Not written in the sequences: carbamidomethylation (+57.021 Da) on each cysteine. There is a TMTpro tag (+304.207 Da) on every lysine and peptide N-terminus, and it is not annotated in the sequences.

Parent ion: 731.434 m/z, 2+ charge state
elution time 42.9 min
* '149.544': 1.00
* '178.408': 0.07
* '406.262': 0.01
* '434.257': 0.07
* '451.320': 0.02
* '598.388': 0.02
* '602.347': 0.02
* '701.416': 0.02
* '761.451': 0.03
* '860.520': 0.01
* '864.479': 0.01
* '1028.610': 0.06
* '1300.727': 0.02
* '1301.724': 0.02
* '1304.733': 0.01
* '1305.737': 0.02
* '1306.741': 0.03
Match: EPAVYFK
Confidence: firm, 99%
Other contenders: -
Mods: only the fixed ones; Bond coverage: 5 of 6; Protein's organism: Homo sapiens; Measured neutral mass: 1460.853 Da; Specificity: one end was not made by the enzyme
Peaks accounted for: 451.320 [y1], 598.388 [y2], 761.451 [y3], 860.520 [y4], 1028.610 [y6], 434.257 [b1], 602.347 [b3], 701.416 [b4], 864.479 [b5], 406.262 [a1]

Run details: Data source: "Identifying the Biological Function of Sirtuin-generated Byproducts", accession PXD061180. The sample is from Homo sapiens. Experimental condition: strain: HCT116; material: cell lysate; extract: soluble fraction after 48-58 °C heat gradient; multiplexed treatments: water control, O-acetyl-ADP-ribose, ADP-ribose, nicotinamide, NAD, AMP (1 mM each). The proteins underwent trypsin digestion. The instrument was Orbitrap Fusion Lumos, and the fragmentation method was HCD.